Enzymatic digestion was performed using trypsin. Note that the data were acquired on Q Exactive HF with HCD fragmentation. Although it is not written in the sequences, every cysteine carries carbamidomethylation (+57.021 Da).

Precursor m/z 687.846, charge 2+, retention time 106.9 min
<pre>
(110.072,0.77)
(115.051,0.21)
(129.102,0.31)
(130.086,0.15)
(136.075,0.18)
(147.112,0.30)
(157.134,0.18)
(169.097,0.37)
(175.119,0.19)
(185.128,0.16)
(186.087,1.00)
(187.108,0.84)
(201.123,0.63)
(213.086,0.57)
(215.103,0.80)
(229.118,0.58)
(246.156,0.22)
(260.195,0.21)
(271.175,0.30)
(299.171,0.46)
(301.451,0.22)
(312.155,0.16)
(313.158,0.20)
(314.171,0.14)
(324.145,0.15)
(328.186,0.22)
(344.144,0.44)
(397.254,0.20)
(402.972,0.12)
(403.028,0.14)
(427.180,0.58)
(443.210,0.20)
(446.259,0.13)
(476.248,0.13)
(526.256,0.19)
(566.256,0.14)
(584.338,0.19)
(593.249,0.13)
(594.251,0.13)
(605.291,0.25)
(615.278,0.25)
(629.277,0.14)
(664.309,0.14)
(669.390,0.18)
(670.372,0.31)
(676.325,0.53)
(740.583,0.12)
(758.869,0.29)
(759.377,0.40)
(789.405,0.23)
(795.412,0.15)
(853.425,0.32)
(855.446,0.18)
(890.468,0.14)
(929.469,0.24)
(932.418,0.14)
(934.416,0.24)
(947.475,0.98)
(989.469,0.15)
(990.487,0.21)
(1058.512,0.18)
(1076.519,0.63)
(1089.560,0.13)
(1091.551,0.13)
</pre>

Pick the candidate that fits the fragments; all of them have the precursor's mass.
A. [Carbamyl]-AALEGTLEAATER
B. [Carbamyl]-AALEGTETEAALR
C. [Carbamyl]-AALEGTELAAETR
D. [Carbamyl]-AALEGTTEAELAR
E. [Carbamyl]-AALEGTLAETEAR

E, sequence [Carbamyl]-AALEGTLAETEAR.

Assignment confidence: 85%
Labelled peaks: 115.05 (b1), 175.12 (y1), 186.09 (b2), 246.16 (y2), 271.18 (a3), 299.17 (b3), 314.17 (int. ALE), 476.25 (y4), 605.29 (y5), 676.33 (y6), 789.41 (y7), 890.47 (y8), 929.47 (y9-18), 947.48 (y9), 1058.51 (y10-18), 1076.52 (y10)